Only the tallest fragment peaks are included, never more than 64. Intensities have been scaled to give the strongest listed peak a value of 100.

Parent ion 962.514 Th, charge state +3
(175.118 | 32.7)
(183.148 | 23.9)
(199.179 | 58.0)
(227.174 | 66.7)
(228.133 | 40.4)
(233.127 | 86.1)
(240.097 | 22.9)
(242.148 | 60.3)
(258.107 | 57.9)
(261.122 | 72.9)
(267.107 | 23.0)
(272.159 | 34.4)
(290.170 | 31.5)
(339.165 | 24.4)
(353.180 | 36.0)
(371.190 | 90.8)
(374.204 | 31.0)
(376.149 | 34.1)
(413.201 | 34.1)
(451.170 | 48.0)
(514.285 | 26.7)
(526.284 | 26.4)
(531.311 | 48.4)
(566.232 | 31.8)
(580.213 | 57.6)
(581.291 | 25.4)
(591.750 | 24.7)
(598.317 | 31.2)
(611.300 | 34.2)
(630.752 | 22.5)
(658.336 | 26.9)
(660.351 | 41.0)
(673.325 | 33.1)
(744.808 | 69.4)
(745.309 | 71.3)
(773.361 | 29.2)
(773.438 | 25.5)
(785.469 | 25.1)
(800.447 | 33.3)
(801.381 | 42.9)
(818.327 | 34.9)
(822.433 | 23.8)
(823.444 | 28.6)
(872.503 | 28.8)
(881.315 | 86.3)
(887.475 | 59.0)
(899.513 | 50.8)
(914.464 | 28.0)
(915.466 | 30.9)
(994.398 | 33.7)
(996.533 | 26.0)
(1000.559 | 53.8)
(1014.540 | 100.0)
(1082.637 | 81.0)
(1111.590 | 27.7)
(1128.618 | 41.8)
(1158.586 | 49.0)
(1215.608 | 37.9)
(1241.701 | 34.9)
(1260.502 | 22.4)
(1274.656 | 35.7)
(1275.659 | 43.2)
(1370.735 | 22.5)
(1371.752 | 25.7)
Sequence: KIKDDSLVDPYIQELQLNLEQIE[+14.0157]K
Confidence in the match: highly likely, 90%
Modified residues: methylation on E23
Calculated mass: 2884.5434 Da
Matched intensity: 35%
Bond coverage: 14 of 23
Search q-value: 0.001
Protein: Glutamine--fructose-6-phosphate aminotransferase [isomerizing] (glmS, A5FLQ7)
Residues: 229-252
Protein's organism: Flavobacterium johnsoniae
Precursor neutral mass: 2884.520 Da
Order taken from the database: K1-L7, I12-Q13, Q21-I22, E23-K24
Peak identities:
mz,ion
272.16,y2-H2O
290.17,y2
353.18,internal IQE-H2O
371.19,internal IQE
374.20,internal PYI
376.15,internal DPY
514.29,y4-NH3
531.31,y4
660.35,y5
773.44,y6
800.45,b7
887.48,y7
899.51,b8
996.53,b9-H2O
1000.56,y8
1014.54,b9
1111.59,b10
1128.62,y9
1241.70,y10
1274.66,b11
1275.66,b11 isotope
1370.74,y11

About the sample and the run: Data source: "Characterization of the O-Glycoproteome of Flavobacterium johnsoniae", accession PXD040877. The sample was obtained from Flavobacterium johnsoniae UW101. Conditions of this sample: strain: UW101; material: soluble fraction; extract: SDS-PAGE gel bands, trypsin digest. Digestion: trypsin. The data come from Orbitrap Fusion Lumos.